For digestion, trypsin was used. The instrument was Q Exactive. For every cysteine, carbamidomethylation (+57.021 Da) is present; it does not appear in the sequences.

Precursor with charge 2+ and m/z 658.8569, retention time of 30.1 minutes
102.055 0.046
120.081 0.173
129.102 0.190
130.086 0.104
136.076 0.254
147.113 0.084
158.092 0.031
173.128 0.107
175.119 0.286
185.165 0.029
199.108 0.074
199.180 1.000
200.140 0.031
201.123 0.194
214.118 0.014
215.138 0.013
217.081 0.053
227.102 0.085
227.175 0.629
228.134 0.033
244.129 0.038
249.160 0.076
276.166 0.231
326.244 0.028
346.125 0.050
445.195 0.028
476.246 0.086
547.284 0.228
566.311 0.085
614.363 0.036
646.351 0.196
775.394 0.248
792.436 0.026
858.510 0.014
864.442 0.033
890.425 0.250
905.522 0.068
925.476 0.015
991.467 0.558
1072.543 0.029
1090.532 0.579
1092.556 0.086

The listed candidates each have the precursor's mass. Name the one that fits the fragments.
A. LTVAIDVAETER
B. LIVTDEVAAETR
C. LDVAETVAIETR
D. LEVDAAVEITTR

B
How many b and y ions does each candidate match? 2 for A, 11 for B, 2 for C and 2 for D.

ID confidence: near certain, 99%
Explained peaks:
- 199.180: a2
- 227.175: b2
- 1090.532: y10
- 991.467: y9
- 175.119: y1
- 890.425: y8
- 775.394: y7
- 276.166: y2
- 547.284: y5
- 646.351: y6
- 201.123: internal-VT
- 173.128: internal-VT-CO
- 476.246: y4
- 217.081: internal-TD
- 346.125: internal-TDE
- 102.055: E immonium
- 158.092: y1-NH3
- 445.195: internal-VTDE
- 326.244: b3